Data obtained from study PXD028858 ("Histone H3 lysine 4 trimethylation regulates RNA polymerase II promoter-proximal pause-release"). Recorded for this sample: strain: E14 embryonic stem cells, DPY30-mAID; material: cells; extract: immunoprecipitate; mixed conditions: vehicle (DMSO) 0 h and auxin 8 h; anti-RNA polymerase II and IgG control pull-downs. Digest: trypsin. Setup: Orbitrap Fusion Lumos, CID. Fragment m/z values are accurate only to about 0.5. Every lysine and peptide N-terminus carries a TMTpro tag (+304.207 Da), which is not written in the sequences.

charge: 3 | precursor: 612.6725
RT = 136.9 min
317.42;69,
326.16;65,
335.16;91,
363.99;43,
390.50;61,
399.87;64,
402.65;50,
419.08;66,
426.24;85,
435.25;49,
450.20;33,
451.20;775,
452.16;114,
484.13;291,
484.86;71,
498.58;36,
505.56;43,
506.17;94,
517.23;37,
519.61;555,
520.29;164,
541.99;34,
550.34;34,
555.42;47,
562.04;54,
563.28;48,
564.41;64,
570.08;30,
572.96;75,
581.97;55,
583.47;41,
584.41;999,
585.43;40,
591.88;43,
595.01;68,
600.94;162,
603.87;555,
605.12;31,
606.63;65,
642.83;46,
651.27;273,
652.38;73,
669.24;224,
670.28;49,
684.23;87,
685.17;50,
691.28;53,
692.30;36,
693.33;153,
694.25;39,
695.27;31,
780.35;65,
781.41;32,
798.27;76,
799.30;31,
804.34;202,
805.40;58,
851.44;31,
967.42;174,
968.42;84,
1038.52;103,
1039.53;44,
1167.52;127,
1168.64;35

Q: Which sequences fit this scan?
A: SGLELYAEW(diox)K, 90%

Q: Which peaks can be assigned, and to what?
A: {"y1 +K": 451.20, "y2 +W(diox)": 669.24, "y2++": 335.16, "y3 +E": 798.27, "b4": 691.28, "b5 +L": 804.34, "b5++": 402.65, "b6 +Y": 967.42, "b6++": 484.13, "b7 +A": 1038.52, "b7++": 519.61, "b8 +E": 1167.52, "b8++": 584.41, "b9++ +W(diox)": 693.33, "y2-H2O": 651.27, "y3-H2O": 780.35, "y4-H2O": 851.44, "b9-H2O++": 684.23, "y1 isotope": 452.16, "y2-H2O isotope": 652.38, "y2 isotope": 670.28, "y3-H2O isotope": 781.41, "y3 isotope": 799.30, "b5 isotope": 805.40, "b6 isotope": 968.42, "b7 isotope": 1039.53, "b8 isotope": 1168.64}

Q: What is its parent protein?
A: DNA-directed RNA polymerase II subunit RPB1 (Polr2a, P08775), residues 194 to 203.

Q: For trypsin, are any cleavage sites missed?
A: Count: 0.